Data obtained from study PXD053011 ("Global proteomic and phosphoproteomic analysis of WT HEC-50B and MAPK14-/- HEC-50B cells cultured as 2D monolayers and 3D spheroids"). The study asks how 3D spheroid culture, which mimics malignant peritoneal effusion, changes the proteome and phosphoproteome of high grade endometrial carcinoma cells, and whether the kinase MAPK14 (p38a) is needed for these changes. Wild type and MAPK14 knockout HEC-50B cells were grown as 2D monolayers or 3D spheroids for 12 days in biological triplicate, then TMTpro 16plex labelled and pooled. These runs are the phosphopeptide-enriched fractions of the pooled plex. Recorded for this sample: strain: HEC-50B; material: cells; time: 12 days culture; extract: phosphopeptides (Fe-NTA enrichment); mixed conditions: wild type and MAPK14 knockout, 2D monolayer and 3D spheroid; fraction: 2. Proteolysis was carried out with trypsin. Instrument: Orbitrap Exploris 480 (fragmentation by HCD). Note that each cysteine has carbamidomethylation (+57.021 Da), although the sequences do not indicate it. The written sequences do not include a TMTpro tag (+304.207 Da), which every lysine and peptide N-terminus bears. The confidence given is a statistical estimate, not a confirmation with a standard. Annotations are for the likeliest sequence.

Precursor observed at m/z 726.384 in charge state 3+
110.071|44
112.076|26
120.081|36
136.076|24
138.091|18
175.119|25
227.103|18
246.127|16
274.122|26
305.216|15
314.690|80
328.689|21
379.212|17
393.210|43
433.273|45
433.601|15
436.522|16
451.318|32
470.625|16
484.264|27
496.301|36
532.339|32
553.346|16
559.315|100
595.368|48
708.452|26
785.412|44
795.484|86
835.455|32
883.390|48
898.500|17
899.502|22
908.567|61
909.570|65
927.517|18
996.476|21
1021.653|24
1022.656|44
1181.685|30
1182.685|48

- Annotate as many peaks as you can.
  559.315 b3-H3PO4; 795.484 y7; 909.570 y8 isotope; 908.567 y8; 595.368 y5; 883.390 b5; 433.273 b1; 110.071 Imm-H; 785.412 b5-H3PO4; 496.301 y4; 1181.685 y10; 708.452 y6; 274.122 int(LC); 175.119 y1; 1021.653 y9; 996.476 b6; 227.103 int(PE); 898.500 b6-H3PO4; 246.127 int(LC-CO); 305.216 cleaved tag

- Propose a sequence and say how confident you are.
  QGS[Phospho]PELCLLSLVHLAR [0.99]

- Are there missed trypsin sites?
  Missed sites: 0.